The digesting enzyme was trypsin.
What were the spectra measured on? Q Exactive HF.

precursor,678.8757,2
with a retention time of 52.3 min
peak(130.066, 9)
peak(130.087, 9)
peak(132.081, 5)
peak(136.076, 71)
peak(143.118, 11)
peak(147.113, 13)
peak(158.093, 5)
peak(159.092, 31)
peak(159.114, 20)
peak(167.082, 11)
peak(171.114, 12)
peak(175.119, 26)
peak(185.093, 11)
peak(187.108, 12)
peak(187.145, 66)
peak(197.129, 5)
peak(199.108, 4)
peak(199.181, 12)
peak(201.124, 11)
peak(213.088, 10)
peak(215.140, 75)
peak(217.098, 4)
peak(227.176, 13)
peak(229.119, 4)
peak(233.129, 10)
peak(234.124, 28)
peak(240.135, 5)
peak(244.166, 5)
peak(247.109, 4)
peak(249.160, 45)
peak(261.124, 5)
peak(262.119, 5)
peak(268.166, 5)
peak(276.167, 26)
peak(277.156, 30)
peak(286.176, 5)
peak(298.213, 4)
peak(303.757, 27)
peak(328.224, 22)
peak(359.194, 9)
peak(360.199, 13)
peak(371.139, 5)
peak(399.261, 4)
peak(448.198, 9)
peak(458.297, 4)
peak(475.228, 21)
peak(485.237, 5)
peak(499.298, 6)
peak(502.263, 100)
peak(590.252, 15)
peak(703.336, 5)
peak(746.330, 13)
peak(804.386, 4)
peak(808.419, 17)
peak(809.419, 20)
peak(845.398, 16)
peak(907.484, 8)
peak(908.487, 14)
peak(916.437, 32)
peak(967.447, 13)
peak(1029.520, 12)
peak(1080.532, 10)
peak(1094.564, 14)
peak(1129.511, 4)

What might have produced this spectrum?
1. TLLLAVEDPETR: secure, 99%

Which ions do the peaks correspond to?
158.09 → y1-NH3
175.12 → y1
187.15 → a2
197.13 → b2-H2O
215.14 → b2
276.17 → y2
298.21 → int(LLA)
328.22 → b3
485.24 → y4-NH3
502.26 → y4
746.33 → y6
845.40 → y7
916.44 → y8
1029.52 → y9

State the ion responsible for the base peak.
It is y4 at m/z 502.263: the last 4 residues (PETR), charge 1+.

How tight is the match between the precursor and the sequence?
Taking 678.8721 as the calculated m/z, the error equals +5.3 ppm.